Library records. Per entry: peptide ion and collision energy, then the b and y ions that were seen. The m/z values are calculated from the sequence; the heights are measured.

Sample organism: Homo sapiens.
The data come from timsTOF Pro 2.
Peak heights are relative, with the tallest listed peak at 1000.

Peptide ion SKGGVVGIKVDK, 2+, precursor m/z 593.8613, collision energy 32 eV
mz = 216.134; relInt = 116; label = b2
mz = 262.140; relInt = 368; label = y2
mz = 273.156; relInt = 104; label = b3
mz = 330.177; relInt = 91; label = b4
mz = 361.208; relInt = 242; label = y3
mz = 429.246; relInt = 386; label = b5
mz = 489.303; relInt = 779; label = y4
mz = 528.314; relInt = 290; label = b6
mz = 585.336; relInt = 104; label = b7
mz = 602.387; relInt = 158; label = y5
mz = 659.409; relInt = 803; label = y6
mz = 698.420; relInt = 227; label = b8
mz = 758.477; relInt = 468; label = y7
mz = 826.515; relInt = 88; label = b9
mz = 857.545; relInt = 161; label = y8
mz = 914.567; relInt = 108; label = y9
mz = 925.583; relInt = 141; label = b10
mz = 971.588; relInt = 1000; label = y10
mz = 1040.610; relInt = 99; label = b11

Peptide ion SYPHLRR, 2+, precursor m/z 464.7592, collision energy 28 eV
mz = 331.220; relInt = 702; label = y2
mz = 444.304; relInt = 672; label = y3
mz = 485.214; relInt = 836; label = b4
mz = 581.363; relInt = 552; label = y4
mz = 598.298; relInt = 761; label = b5
mz = 678.416; relInt = 1000; label = y5
mz = 754.399; relInt = 896; label = b6

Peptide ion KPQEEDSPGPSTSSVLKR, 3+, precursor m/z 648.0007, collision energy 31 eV
mz = 484.720; relInt = 729; label = b9++
mz = 487.785; relInt = 852; label = y9++
mz = 515.366; relInt = 757; label = y4
mz = 516.296; relInt = 1000; label = y10++
mz = 564.822; relInt = 716; label = y11++
mz = 608.338; relInt = 811; label = y12++
mz = 689.430; relInt = 392; label = y6
mz = 727.326; relInt = 473; label = b6
mz = 790.478; relInt = 608; label = y7
mz = 814.358; relInt = 946; label = b7
mz = 858.924; relInt = 703; label = y16++
mz = 877.510; relInt = 162; label = y8
mz = 968.432; relInt = 311; label = b9
mz = 974.563; relInt = 541; label = y9
mz = 1031.584; relInt = 135; label = y10

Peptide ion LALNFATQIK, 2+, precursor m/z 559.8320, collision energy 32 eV
mz = 388.255; relInt = 396; label = y3
mz = 489.303; relInt = 344; label = y4
mz = 560.340; relInt = 938; label = y5
mz = 707.409; relInt = 1000; label = y6
mz = 821.452; relInt = 146; label = y7
mz = 934.536; relInt = 115; label = y8
mz = 1005.573; relInt = 573; label = y9

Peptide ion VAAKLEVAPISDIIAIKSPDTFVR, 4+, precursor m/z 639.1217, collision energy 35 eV
mz = 274.187; relInt = 495; label = y2
mz = 367.695; relInt = 323; label = y6++
mz = 475.259; relInt = 535; label = y8++
mz = 522.303; relInt = 717; label = y4
mz = 597.840; relInt = 556; label = b12++
mz = 612.372; relInt = 535; label = b6
mz = 637.330; relInt = 586; label = y5
mz = 680.403; relInt = 535; label = y12++
mz = 711.440; relInt = 242; label = b7
mz = 734.383; relInt = 556; label = y6
mz = 781.433; relInt = 1000; label = y14++
mz = 782.477; relInt = 121; label = b8
mz = 821.415; relInt = 131; label = y7
mz = 886.501; relInt = 455; label = y16++
mz = 949.510; relInt = 939; label = y8
mz = 1062.594; relInt = 121; label = y9
mz = 1133.631; relInt = 222; label = y10
mz = 1246.715; relInt = 232; label = y11

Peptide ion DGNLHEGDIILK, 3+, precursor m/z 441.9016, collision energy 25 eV
mz = 260.197; relInt = 177; label = y2
mz = 373.281; relInt = 323; label = y3
mz = 462.761; relInt = 742; label = y8++
mz = 486.365; relInt = 919; label = y4
mz = 519.303; relInt = 468; label = y9++
mz = 537.242; relInt = 194; label = b5
mz = 576.325; relInt = 693; label = y10++
mz = 604.835; relInt = 1000; label = y11++
mz = 658.413; relInt = 919; label = y6
mz = 723.306; relInt = 516; label = b7
mz = 787.456; relInt = 371; label = y7
mz = 838.333; relInt = 161; label = b8
mz = 924.515; relInt = 161; label = y8

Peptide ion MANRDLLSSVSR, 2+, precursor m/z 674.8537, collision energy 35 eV
mz = 448.251; relInt = 431; label = y4
mz = 473.229; relInt = 139; label = b4
mz = 535.283; relInt = 764; label = y5
mz = 588.256; relInt = 597; label = b5
mz = 648.367; relInt = 764; label = y6
mz = 701.340; relInt = 1000; label = b6
mz = 761.452; relInt = 778; label = y7
mz = 814.424; relInt = 139; label = b7
mz = 876.479; relInt = 528; label = y8
mz = 988.488; relInt = 139; label = b9
mz = 1087.556; relInt = 444; label = b10
mz = 1174.589; relInt = 792; label = b11

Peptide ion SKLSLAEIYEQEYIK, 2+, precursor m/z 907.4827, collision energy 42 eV
mz = 329.218; relInt = 417; label = b3
mz = 423.260; relInt = 604; label = y3
mz = 680.361; relInt = 542; label = y5
mz = 1214.594; relInt = 625; label = y9
mz = 1398.715; relInt = 1000; label = y11
mz = 1485.747; relInt = 208; label = y12

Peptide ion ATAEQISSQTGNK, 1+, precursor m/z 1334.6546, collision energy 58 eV
mz = 373.172; relInt = 1000; label = b4
mz = 501.230; relInt = 760; label = b5
mz = 547.283; relInt = 231; label = y5
mz = 634.315; relInt = 231; label = y6
mz = 721.348; relInt = 654; label = y7
mz = 834.432; relInt = 644; label = y8
mz = 916.437; relInt = 461; label = b9
mz = 1017.485; relInt = 144; label = b10

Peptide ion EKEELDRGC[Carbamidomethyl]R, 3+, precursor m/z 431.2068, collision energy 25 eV
mz = 274.640; relInt = 288; label = y4++
mz = 332.153; relInt = 91; label = y5++
mz = 388.695; relInt = 177; label = y6++
mz = 392.171; relInt = 304; label = y3
mz = 453.217; relInt = 365; label = y7++
mz = 517.738; relInt = 1000; label = y8++
mz = 581.785; relInt = 268; label = y9++
mz = 776.383; relInt = 75; label = y6